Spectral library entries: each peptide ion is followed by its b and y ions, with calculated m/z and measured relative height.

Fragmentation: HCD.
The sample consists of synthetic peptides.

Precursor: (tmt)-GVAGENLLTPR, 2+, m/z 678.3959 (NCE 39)
175.119 270 = y_1 / 272.172 480 = y_2 / 287.192 539 = b_1 / 373.219 90 = y_3 / 386.260 410 = b_2 / 457.297 350 = b_3 /
486.303 90 = y_4 / 514.319 190 = b_4 / 599.388 80 = y_5 / 643.361 440 = b_5 / 713.430 190 = y_6 / 757.404 999 = b_6 /
870.488 689 = b_7 / 899.495 140 = y_8 / 970.532 260 = y_9 / 983.572 270 = b_8 / 1069.600 60 = y_10 / 1084.620 180 = b_9

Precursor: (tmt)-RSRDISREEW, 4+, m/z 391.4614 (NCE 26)
193.639 30 = b_1++ / 205.097 140 = y_1 / 248.815 999 = b_4+++ / 315.206 30 = b_3++ / 367.554 40 = b_7+++ / 372.719 100 = b_4++ /
410.569 120 = b_8+++ / 453.583 589 = b_9+++ / 589.283 70 = y_9++ / 706.315 50 = y_5 / 819.400 390 = y_6

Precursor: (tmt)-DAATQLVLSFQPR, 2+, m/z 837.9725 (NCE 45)
175.119 280 = y_1 / 272.172 380 = y_2 / 345.197 999 = b_1 / 400.230 70 = y_3 / 416.234 529 = b_2 / 487.271 539 = b_3 /
547.299 70 = y_4 / 588.319 380 = b_4 / 634.331 90 = y_5 / 716.378 979 = b_5 / 747.415 80 = y_6 / 846.483 60 = y_7 /
928.530 150 = b_7 / 959.567 50 = y_8 / 1041.614 30 = b_8 / 1087.626 30 = y_9 / 1188.674 30 = y_10 / 1259.711 20 = y_11 /
1330.748 80 = y_12

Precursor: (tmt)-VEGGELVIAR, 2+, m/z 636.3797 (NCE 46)
175.119 709 = y_1 / 246.156 120 = y_2 / 329.239 210 = b_1 / 359.240 80 = y_3 / 458.281 150 = b_2 / 515.303 80 = b_3 /
571.393 130 = y_5 / 572.324 200 = b_4 / 701.367 999 = b_5 / 757.457 20 = y_7 / 814.451 490 = b_6 / 913.519 80 = b_7 /
943.521 70 = y_9

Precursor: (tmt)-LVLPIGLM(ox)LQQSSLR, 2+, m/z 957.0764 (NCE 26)
175.119 50 = y_1 / 288.203 10 = y_2 / 343.254 270 = b_1 / 375.235 10 = y_3 / 442.323 480 = b_2 / 462.267 20 = y_4 /
555.407 999 = b_3 / 590.326 20 = y_5 / 652.460 10 = b_4 / 679.877 70 = y_12++ / 718.384 20 = y_6 / 736.419 30 = y_13++ /
765.544 80 = b_5 / 822.565 20 = b_6 / 831.468 10 = y_7 / 935.649 30 = b_7 / 978.504 20 = y_8 / 1082.684 10 = b_8 /
1091.588 10 = y_9 / 1148.609 50 = y_10 / 1261.693 10 = y_11 / 1358.746 220 = y_12

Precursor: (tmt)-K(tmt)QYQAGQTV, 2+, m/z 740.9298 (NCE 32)
118.086 30 = y_1 / 219.134 110 = y_2 / 347.193 40 = y_3 / 503.808 360 = b_4++ / 539.326 330 = b_5++ / 567.837 250 = b_6++ /
587.428 70 = b_1 / 631.867 999 = b_7++ / 682.390 639 = b_8++ / 715.487 60 = b_2 / 878.550 60 = b_3 / 1006.609 120 = b_4 /
1077.646 80 = b_5 / 1134.667 70 = b_6 / 1262.726 50 = b_7

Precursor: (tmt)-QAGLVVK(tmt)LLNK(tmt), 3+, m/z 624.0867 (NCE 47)
358.229 999 = b_1 / 376.276 539 = y_1 / 429.266 330 = b_2 / 486.287 609 = b_3 / 490.319 450 = y_2 / 537.376 50 = y_5++ /
577.887 210 = b_7++ / 586.910 60 = y_6++ / 599.371 669 = b_4 / 603.403 320 = y_3 / 634.429 80 = b_8++ / 636.444 30 = y_7++ /
690.971 20 = b_9++ / 692.986 10 = y_8++ / 698.440 509 = b_5 / 716.487 260 = y_4 / 721.497 20 = y_9++ / 747.992 20 = b_10++ /
757.016 60 = y_10++ / 797.508 290 = b_6 / 1073.745 40 = y_5 / 1154.766 10 = b_7 / 1172.813 30 = y_6 / 1271.881 20 = y_7

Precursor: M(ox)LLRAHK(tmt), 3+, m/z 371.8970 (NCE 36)
257.171 260 = y_2++ / 261.127 20 = b_2 / 292.690 90 = y_3++ / 301.178 20 = b_5++ / 370.740 240 = y_4++ / 376.276 999 = y_1 /
427.282 959 = y_5++ / 483.824 669 = y_6++ / 513.335 310 = y_2 / 530.312 20 = b_4 / 584.372 270 = y_3 / 601.349 80 = b_5

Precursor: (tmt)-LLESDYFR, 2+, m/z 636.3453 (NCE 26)
175.119 200 = y_1 / 322.187 20 = y_2 / 343.254 180 = b_1 / 456.338 100 = b_2 / 485.251 949 = y_3 / 585.381 150 = b_3 /
672.413 30 = b_4 / 687.310 140 = y_5 / 787.440 999 = b_5 / 816.352 100 = y_6 / 929.436 190 = y_7 / 950.503 270 = b_6 /
1097.572 160 = b_7

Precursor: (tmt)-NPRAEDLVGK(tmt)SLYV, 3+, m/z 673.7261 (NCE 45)
118.086 40 = y_1 / 281.150 120 = y_2 / 299.187 160 = b_3++ / 334.706 30 = b_4++ / 344.213 509 = b_1 / 399.227 200 = b_5++ /
441.266 40 = b_2 / 456.740 999 = b_6++ / 513.282 80 = b_7++ / 562.817 60 = b_8++ / 591.327 50 = b_9++ / 597.367 40 = b_3 /
711.906 30 = y_11++ / 769.956 20 = b_10++ / 797.447 50 = b_5 / 813.472 20 = b_11++ / 838.483 40 = y_13++ / 912.474 260 = b_6 /
994.613 30 = y_7 / 1025.558 60 = b_7 / 1124.626 50 = b_8 / 1181.648 60 = b_9

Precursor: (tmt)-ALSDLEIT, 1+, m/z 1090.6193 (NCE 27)
301.207 100 = b_1 / 414.291 150 = b_2 / 501.323 90 = b_3 / 616.350 579 = b_4 / 729.434 290 = b_5 / 858.477 999 = b_6 /
971.561 839 = b_7